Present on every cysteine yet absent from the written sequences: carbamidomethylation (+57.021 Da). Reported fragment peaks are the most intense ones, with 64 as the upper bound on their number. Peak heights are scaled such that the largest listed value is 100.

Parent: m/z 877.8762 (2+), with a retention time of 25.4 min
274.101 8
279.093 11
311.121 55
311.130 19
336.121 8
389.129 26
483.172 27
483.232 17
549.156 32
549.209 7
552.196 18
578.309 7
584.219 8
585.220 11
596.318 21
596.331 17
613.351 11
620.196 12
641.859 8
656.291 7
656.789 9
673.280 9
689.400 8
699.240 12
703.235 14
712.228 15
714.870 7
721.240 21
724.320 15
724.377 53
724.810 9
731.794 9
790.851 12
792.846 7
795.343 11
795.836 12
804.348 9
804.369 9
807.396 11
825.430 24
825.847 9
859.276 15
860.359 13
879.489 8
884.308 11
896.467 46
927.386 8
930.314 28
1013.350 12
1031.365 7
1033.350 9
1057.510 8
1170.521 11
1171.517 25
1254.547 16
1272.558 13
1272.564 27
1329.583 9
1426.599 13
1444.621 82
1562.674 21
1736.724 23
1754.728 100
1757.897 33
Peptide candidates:
- LMHTLQTACDTGDYE (secure)
Modifications: only the fixed ones; Monoisotopic mass: 1753.7287 Da; Error: +5.2 ppm; Intensity explained: 60%; Bond coverage: 11 of 14; Protein match: Glutamate synthase [NADPH] large chain (gltB, A0A0H3CDU5); Residues: 823-837; Organism: Caulobacter vibrioides; Measured neutral mass: 1753.738 Da
Peak identities: precursor (1754.728); b13 (1444.621); y2 (311.121); b6 (724.377); b8 (896.467); y8 (930.314); y4 (483.172); b11 (1272.564); int. DTGD (389.129); b10 (1171.517); b7 (825.430); b5 (596.318); b4 (483.232); b11-H2O (1254.547); y7 (859.276); b13-H2O (1426.599); b14-NH3++ (795.836); y6 (699.240); y9-H2O (1013.350); b14-H2O++ (795.343); b14++ (804.348); b12 (1329.583); b12-NH3++ (656.789); y5 (584.219); int. DTG (274.101); b5-H2O (578.309); y9 (1031.365); b12-H2O++ (656.291)

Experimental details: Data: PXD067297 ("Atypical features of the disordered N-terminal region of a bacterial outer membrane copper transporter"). Organism of origin: Caulobacter vibrioides NA1000. Conditions of this sample: strain: NA1000; medium: PYE. The peptides come from proteins digested with trypsin. The measurements were made on timsTOF Pro.